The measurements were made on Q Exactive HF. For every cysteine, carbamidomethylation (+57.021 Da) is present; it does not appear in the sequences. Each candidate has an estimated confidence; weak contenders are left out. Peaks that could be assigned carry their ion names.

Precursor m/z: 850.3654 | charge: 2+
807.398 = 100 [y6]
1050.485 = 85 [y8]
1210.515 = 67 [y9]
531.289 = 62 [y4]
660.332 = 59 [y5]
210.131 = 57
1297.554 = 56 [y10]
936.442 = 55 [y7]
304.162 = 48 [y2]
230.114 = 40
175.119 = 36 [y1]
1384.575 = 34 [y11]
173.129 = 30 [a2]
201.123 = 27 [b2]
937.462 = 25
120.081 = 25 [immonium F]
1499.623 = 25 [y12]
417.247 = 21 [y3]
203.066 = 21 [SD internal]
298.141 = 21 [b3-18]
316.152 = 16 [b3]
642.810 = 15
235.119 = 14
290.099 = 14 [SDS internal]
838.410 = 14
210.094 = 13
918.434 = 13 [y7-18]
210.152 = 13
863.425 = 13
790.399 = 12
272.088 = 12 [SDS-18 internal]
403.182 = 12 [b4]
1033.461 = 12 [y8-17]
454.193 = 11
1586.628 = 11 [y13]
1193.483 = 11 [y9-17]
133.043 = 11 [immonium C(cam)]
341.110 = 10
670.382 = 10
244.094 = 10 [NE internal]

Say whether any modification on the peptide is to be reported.
No, none.

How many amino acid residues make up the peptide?
14 residues in total.

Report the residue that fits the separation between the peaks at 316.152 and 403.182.
Observed difference: 87.030. Matching residue: serine (S). Residue mass: 87.032.

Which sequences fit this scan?
LSDSSCNEFENIER [very high]